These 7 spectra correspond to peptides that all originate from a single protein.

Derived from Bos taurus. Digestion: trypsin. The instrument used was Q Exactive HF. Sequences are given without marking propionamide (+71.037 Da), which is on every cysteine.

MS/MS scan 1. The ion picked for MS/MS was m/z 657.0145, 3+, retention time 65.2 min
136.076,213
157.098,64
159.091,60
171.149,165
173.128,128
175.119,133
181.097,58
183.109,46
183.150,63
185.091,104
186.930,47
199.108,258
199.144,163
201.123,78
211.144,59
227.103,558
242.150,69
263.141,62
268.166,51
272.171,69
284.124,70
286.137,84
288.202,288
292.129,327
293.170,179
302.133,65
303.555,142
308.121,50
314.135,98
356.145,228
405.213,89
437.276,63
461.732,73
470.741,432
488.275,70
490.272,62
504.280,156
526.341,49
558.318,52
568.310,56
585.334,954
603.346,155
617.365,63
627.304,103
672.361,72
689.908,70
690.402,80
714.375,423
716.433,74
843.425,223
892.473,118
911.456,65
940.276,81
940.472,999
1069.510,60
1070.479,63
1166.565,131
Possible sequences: {"VVYQLLSPEPEEPAELR": "very high"}
Fragment matches:
136.076,imm(Y)
157.098,int SP-CO
171.149,a2
173.128,int LS-CO
175.119,y1
185.091,int SP
199.108,int PE-CO
199.144,b2
201.123,int LS
227.103,int PE
242.150,int QL
263.141,int VY
288.202,y2
292.129,int YQ
293.170,y5++
314.135,int SPE
356.145,int EPE
405.213,int YQL
461.732,y8-H2O++
470.741,y8++
488.275,y4
504.280,int VYQL
568.310,y5-NH3
585.334,y5
603.346,b5
627.304,y11++
714.375,y6
716.433,b6
843.425,y7
940.472,y8
1069.510,y9
1166.565,y10

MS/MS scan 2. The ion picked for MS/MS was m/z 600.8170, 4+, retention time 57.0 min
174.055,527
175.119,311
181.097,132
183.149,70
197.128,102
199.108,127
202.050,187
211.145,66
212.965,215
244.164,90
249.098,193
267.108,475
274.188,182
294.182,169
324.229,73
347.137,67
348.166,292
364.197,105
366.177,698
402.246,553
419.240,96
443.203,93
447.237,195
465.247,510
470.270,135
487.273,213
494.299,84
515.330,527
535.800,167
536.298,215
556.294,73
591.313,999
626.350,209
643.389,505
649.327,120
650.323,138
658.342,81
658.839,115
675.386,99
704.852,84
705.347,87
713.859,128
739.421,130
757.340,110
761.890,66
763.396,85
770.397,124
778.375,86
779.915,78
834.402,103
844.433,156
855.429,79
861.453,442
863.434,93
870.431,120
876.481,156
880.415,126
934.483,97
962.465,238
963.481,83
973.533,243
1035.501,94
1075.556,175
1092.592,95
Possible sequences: {"EHVVPIAVSHNDQIW(+31.99)QIQVR": "high"}
Fragment matches:
175.119,y1
183.149,int PI-CO
197.128,int VP
211.145,int PI
249.098,b2-H2O
267.108,b2
274.188,y2
347.137,int W(+31.99)Q
348.166,b3-H2O
366.177,b3
402.246,y3
447.237,b4-H2O
465.247,b4
515.330,y4
643.389,y5
675.386,b6
704.852,b13-H2O++
705.347,b13-NH3++
713.859,b13++
761.890,b14-NH3++
770.397,b14++
778.375,y12++
844.433,y6-NH3
861.453,y6
863.434,y14++
870.431,b15-H2O++

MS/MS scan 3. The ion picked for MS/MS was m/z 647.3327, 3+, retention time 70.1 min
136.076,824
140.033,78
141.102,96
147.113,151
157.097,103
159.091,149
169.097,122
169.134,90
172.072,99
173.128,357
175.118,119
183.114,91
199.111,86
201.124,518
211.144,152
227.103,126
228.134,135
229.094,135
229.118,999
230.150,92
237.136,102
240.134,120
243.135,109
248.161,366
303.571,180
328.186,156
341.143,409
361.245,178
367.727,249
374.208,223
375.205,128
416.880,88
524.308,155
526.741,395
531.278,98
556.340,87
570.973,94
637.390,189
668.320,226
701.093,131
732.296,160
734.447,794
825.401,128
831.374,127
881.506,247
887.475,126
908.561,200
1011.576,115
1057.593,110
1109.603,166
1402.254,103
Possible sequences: {"VEVPENYGGNFPLYLTK": "very high"}
Fragment matches:
136.076,imm(Y)
147.113,y1
172.072,int GN
201.124,a2
211.144,int PL
227.103,int PE
229.094,int GGN
229.118,b2
230.150,y2-H2O
248.161,y2
328.186,b3
341.143,int PEN
361.245,y3
367.727,y6++
374.208,int PLY
524.308,y4
637.390,y5
668.320,b6
734.447,y6
881.506,y7
1109.603,y10

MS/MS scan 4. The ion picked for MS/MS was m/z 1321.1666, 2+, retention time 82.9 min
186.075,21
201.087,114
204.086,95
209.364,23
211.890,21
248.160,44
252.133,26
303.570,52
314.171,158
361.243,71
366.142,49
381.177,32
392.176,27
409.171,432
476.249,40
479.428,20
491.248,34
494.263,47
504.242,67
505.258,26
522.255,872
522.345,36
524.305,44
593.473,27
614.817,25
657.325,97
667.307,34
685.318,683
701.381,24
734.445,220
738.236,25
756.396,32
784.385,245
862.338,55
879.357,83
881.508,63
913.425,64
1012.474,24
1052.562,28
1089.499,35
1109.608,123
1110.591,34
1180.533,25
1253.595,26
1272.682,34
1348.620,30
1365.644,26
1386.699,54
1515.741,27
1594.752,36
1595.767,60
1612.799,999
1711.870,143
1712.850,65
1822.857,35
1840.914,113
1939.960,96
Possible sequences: {"QPAELYVEVPENYGGNFPLYLTK": "very high"}
Fragment matches:
201.087,int AE
248.160,y2
314.171,int AEL
361.243,y3
409.171,b4-NH3
491.248,int YVEV
522.255,b5-NH3
524.305,y4
685.318,b6-NH3
734.445,y6
784.385,b7-NH3
881.508,y7
913.425,b8-NH3
1052.562,y9
1109.608,y10
1272.682,y11
1386.699,y12
1515.741,y13
1595.767,y14-NH3
1612.799,y14
1711.870,y15
1840.914,y16
1939.960,y17

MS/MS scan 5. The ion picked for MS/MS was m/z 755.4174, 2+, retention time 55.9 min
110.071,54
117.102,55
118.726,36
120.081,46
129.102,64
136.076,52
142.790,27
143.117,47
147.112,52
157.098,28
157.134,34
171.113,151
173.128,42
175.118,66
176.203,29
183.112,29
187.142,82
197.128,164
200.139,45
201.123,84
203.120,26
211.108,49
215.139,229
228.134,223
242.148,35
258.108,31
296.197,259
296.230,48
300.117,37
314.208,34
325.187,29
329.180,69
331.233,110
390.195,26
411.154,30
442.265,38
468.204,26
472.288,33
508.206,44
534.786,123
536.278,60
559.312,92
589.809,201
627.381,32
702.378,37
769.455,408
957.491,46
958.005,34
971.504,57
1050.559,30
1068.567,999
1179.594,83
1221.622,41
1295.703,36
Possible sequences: {"LTVQPSDPLSSPLR": "very high"}
Fragment matches:
173.128,int TV-CO
175.118,y1
183.112,int TV-H2O
187.142,a2
197.128,b2-H2O
200.139,int VQ-CO
201.123,int TV
215.139,b2
228.134,int VQ
296.197,b3-H2O
300.117,int PSD
314.208,b3
325.187,int VQP
329.180,int TVQ
442.265,b4
472.288,y4
534.786,y10++
559.312,y5
589.809,y11-H2O++
769.455,y7
971.504,y9
1050.559,y10-H2O
1068.567,y10
1179.594,y11-NH3
1295.703,y12

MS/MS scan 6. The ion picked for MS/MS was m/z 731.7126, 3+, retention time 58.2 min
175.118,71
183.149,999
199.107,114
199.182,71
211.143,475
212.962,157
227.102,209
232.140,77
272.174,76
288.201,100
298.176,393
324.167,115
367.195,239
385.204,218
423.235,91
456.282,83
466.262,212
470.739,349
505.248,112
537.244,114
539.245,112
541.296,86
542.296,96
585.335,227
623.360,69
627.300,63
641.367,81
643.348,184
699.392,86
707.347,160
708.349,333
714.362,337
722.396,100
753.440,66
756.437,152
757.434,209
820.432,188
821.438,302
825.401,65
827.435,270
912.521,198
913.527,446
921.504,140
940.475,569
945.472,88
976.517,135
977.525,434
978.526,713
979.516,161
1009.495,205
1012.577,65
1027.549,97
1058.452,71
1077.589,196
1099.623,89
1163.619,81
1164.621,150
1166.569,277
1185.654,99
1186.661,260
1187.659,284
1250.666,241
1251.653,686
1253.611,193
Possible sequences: {"SHVVYQLLSPEPEEPAELR": "very high"}
Fragment matches:
175.118,y1
288.201,y2
298.176,int LSP
324.167,b3
423.235,b4
470.739,y8++
585.335,y5
627.300,y11++
714.362,b6
825.401,y7-H2O
827.435,b7
940.475,y8
976.517,y17-NH3++
1027.549,b9
1166.569,y10
1253.611,y11

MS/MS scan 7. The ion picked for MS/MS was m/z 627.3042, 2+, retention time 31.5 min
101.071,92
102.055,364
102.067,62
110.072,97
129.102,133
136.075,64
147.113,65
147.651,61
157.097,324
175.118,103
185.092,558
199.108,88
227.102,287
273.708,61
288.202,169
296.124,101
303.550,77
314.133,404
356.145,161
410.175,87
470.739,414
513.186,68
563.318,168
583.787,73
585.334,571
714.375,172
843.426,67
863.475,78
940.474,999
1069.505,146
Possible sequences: {"SPEPEEPAELR": "very high"}
Fragment matches:
102.055,imm(E)
157.097,a2
175.118,y1
185.092,b2
199.108,int PE-CO
227.102,int PE
288.202,y2
296.124,b3-H2O
314.133,b3
356.145,int EPE
470.739,y8++
583.787,y10++
585.334,y5
714.375,y6
843.426,y7
940.474,y8
1069.505,y9

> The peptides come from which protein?
Cadherin-16 (CDH16, Q5E9G7).

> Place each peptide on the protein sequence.
QPAELYVEVPENYGGNFPLYLTK (21-43), VEVPENYGGNFPLYLTK (27-43), SHVVYQLLSPEPEEPAELR (371-389), VVYQLLSPEPEEPAELR (373-389), SPEPEEPAELR (379-389), LTVQPSDPLSSPLR (584-597), EHVVPIAVSHNDQIWQIQVR (739-758).

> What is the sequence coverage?
The peptides include 76 of the 829 residues of the protein (9%).